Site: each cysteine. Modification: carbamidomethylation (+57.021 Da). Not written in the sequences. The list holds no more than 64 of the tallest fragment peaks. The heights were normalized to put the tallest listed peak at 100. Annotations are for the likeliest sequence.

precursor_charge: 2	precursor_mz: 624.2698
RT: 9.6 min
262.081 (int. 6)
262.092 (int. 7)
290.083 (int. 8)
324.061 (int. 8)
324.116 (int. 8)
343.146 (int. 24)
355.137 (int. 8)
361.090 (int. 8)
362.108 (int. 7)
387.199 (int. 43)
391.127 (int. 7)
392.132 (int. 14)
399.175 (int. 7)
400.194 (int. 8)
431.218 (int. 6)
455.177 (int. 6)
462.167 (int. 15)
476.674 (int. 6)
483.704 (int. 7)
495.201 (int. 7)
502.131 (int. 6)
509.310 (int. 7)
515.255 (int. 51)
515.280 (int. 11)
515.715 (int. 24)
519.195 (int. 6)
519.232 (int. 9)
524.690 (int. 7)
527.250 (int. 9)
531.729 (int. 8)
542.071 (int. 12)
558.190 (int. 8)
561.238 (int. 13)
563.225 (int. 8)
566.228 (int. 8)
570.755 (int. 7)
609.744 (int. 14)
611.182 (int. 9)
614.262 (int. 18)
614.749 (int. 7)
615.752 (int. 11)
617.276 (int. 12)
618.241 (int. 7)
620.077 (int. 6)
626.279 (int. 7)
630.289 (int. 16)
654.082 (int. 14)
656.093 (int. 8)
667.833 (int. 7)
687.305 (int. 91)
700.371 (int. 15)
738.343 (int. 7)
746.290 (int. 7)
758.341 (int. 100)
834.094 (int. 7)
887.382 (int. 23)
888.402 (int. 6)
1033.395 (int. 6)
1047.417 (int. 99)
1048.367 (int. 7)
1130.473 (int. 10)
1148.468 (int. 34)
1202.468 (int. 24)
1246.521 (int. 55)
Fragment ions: [(387.199, "y3 +PDR"), (515.255, "y4 +Q"), (630.289, "y5 +D"), (687.305, "y6 +G"), (758.341, "y7 +A"), (887.382, "y8 +E"), (1047.417, "y9 +C"), (1148.468, "y10 +T"), (561.238, "b5"), (1130.473, "y10-18"), (566.228, "y10-17^2"), (343.146, "b3-18"), (615.752, "precursor-17^2"), (290.083, "int. CE"), (391.127, "int. TCE"), (462.167, "int. TCEA")]
Peptide: VTCEAGDQPDR
ID confidence: almost certain, 99%
Mods: only the fixed ones | Elemental formula: C48H78N16O21S | Precursor mass error: +0.2 ppm | Bonds covered: 8 of 10 | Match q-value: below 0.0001 | Source protein: histidine kinase (CCNA_00760, A0A0H3C5H6) | Location: 341-351 | Organism: Caulobacter vibrioides

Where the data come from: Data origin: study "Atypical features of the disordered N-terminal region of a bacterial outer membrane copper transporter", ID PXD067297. The sample material stems from Caulobacter vibrioides NA1000. Recorded for this sample: strain: NA1000; medium: PYE. Digestion was done with trypsin. Instrument for these spectra: timsTOF Pro.